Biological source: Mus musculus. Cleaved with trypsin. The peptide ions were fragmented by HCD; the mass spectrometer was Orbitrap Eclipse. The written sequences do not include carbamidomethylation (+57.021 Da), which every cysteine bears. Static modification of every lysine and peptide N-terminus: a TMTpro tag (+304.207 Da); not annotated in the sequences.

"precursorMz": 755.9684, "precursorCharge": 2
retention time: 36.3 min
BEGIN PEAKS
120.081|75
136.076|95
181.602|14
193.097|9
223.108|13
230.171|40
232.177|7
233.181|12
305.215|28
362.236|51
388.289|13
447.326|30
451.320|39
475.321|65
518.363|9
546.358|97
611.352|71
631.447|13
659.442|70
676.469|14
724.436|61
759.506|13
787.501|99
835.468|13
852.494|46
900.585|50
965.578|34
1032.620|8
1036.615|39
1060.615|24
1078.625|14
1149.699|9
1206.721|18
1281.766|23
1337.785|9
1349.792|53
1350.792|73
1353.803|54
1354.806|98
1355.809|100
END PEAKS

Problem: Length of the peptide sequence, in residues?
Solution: Residues: 8.

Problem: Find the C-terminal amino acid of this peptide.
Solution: K (lysine).

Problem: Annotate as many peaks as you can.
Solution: whole tag at 305.215, b1 at 362.236, a2 at 447.326, y1 at 451.320, b2 at 475.321, a3 at 518.363, b3 at 546.358, y2 at 611.352, a4 at 631.447, b4 at 659.442, y3 at 724.436, a5 at 759.506, b5 at 787.501, y4-NH3 at 835.468, y4 at 852.494, b6 at 900.585, y5 at 965.578, a7 at 1032.620, y6 at 1036.615, b7 at 1060.615, y7 at 1149.699

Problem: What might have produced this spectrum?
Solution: {"GIALQLCK": "99%"}

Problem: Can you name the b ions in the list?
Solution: b1, b2, b3, b4, b5, b6 and b7.

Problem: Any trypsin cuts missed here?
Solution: No missed cleavages.